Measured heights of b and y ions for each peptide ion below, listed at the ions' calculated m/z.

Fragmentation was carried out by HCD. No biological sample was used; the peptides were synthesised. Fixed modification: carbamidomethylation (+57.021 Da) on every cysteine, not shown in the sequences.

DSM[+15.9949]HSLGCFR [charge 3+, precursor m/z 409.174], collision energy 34
161.597,10 y2++
175.119,559 y1
203.066,60 b2
241.613,90 y3++
270.123,20 y4++
287.600,20 b5++
322.187,470 y2
344.142,10 b6++
350.102,10 b3
438.711,190 y7++
482.218,310 y3
487.161,40 b4
512.229,10 y8++
539.240,999 y4
555.745,20 y9++
574.193,60 b5
652.324,150 y5
739.356,280 y6
876.414,50 y7

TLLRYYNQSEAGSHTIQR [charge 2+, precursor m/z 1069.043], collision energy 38
175.119,999 y1
215.139,589 b2
416.262,170 y3
484.324,370 b4
654.368,210 y5
798.422,140 y7
861.416,180 b15++
869.459,420 y8
981.987,200 b17++
1085.533,380 y10
1268.627,420 b10
1327.635,360 y12
1339.664,130 b11
1483.718,110 b13
1490.698,190 y13
1653.762,130 y14

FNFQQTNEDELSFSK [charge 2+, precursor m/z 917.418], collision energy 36
147.113,110 y1
234.145,370 y2
262.119,999 b2
381.213,250 y3
409.187,230 b3
468.245,470 y4
537.246,40 b4
581.329,220 y5
710.372,140 y6
825.399,140 y7
954.441,80 y8
1068.484,100 y9
1169.532,170 y10
1297.591,60 y11